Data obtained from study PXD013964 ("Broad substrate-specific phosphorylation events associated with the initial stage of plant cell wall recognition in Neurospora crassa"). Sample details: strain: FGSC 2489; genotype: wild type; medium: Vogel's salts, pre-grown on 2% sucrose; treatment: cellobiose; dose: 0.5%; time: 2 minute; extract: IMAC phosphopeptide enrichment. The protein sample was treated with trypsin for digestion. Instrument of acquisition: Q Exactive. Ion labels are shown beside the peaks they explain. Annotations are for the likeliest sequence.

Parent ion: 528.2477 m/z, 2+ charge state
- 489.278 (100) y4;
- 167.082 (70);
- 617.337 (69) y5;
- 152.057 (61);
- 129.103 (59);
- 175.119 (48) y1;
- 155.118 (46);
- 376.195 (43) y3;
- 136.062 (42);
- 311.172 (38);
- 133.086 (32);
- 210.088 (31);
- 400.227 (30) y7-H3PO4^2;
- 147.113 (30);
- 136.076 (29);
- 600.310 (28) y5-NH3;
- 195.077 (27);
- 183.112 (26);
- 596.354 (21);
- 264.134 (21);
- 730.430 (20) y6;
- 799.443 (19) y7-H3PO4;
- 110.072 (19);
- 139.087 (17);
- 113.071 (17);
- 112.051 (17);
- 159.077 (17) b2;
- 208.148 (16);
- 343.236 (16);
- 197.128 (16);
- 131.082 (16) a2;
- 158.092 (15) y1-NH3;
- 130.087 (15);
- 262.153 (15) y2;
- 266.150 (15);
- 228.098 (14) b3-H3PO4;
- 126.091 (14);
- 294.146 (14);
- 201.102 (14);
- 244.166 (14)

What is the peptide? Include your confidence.
ASS(+79.97)LQINSR (near certain)

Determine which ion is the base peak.
Identity of m/z 489.278: y4 - the last 4 residues (INSR), charge 1+.